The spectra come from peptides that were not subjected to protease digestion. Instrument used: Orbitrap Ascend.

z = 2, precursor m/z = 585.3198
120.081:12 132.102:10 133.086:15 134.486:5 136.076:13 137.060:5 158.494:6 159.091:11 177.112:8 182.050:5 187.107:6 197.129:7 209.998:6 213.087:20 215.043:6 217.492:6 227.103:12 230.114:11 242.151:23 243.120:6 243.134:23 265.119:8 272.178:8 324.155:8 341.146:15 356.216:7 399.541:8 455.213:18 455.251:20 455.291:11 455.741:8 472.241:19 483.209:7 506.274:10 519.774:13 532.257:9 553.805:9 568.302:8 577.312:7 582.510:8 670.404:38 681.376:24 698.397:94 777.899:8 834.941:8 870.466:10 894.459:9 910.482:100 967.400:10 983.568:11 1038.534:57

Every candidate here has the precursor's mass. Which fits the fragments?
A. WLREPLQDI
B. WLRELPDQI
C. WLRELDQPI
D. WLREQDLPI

Best fit: B
b and y ions matched in the spectrum: 5 for A, 9 for B, 7 for C and 5 for D.

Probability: 99%
Peak assignments: b7 at 910.48 | b5 at 698.40 | b8 at 1038.53 | a5 at 670.40 | b5-NH3 at 681.38 | y2-NH3 at 243.13 | y2-H2O at 242.15 | internal PD at 213.09 | y4 at 472.24 | y4-NH3 at 455.21 | internal PDQ at 341.15 | b8++ at 519.77 | immonium W at 159.09 | y8 at 983.57 | y1 at 132.10 | y7 at 870.47 | b7++ at 455.74 | a2 at 272.18 | y5-NH3 at 568.30